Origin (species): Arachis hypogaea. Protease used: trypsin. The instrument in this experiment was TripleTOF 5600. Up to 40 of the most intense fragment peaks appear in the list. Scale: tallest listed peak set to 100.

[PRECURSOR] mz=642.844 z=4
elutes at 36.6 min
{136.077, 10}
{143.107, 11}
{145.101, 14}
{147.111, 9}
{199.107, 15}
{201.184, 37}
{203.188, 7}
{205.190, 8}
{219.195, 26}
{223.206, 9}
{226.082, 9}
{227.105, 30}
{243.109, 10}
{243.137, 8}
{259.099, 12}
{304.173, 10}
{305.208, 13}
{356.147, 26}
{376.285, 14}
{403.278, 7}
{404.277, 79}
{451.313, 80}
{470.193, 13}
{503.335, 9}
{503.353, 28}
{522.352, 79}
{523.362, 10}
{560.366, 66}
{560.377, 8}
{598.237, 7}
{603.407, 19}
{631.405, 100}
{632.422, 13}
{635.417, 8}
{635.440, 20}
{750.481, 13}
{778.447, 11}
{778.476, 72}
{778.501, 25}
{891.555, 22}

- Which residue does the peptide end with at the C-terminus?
  That is lysine (K).

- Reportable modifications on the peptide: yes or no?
  Yes. To report: an iTRAQ 8-plex tag on the N-terminus and an iTRAQ 8-plex tag on K19.

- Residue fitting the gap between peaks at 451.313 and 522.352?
  The spacing of 71.039 matches alanine (A), whose residue mass is 71.037.

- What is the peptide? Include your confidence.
  [iTRAQ8plex]-VVGAFLESGTPEENQAIAK[iTRAQ8plex] (99%)

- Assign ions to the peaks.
  b4 = 631.41 | y1 = 451.31 | b1 = 404.28 | y2 = 522.35 | b5 = 778.48 | b3 = 560.37 | b2 = 503.35 | b6 = 891.56 | y3 = 635.44 | a4 = 603.41 | int. TP = 199.11 | a1 = 376.29 | a5 = 750.48 | intact tag = 305.21 | int. NQ = 243.11

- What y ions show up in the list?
  y1, y2 and y3.

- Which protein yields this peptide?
  monodehydroascorbate reductase (NADH) (Ahy_A02g005596, A0A445E7N6), residues 390 to 408.

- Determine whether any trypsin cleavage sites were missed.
  Missed cleavages: none.

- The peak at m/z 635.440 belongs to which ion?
  The annotation at m/z 635.440 is y3, which stands for the last 3 residues (IAK), charge 1+.